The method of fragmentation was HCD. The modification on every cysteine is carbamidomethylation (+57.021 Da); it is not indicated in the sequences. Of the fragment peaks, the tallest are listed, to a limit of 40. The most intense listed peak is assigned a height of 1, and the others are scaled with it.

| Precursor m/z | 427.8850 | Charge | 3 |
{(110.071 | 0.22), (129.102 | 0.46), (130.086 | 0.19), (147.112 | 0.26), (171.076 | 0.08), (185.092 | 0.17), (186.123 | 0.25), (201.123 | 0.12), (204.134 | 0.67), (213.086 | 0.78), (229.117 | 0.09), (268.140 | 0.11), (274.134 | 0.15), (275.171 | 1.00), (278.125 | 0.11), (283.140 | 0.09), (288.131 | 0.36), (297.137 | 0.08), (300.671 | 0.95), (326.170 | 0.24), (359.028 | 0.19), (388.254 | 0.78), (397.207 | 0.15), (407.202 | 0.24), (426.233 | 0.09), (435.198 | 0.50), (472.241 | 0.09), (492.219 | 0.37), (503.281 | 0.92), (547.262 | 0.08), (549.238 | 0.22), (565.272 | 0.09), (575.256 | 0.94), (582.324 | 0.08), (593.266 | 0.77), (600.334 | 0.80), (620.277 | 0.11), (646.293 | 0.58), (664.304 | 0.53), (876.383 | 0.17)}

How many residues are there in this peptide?
Its length is 13 residues.

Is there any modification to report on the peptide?
No, there is none to report.

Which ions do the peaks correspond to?
110.071: imm(H) | 129.102: y1-H2O | 130.086: y1-NH3 | 147.112: y1 | 185.092: internal PD-CO | 186.123: y2-H2O | 201.123: internal DI-CO | 204.134: y2 | 213.086: internal PD | 229.117: internal DI | 275.171: y3 | 297.137: b6-H2O²⁺ | 300.671: y6²⁺ | 326.170: internal PDI | 388.254: y4 | 397.207: internal APDI | 435.198: b4-H2O | 492.219: b5-H2O | 503.281: y5 | 582.324: y6-H2O | 593.266: b6-H2O | 600.334: y6 | 664.304: b7-H2O | 876.383: b9-H2O

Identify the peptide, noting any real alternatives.
ESVHGTAPDIAGK - secure, 99%

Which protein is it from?
Isocitrate dehydrogenase [NAD] subunit alpha, mitochondrial (IDH3A, P50213), residues 287 to 299.

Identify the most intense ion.
Peak at m/z 275.171, assigned y3: the last 3 residues (AGK), charge 1+.

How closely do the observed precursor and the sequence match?
The deviation from the calculated m/z of 427.8860 is -2.3 ppm.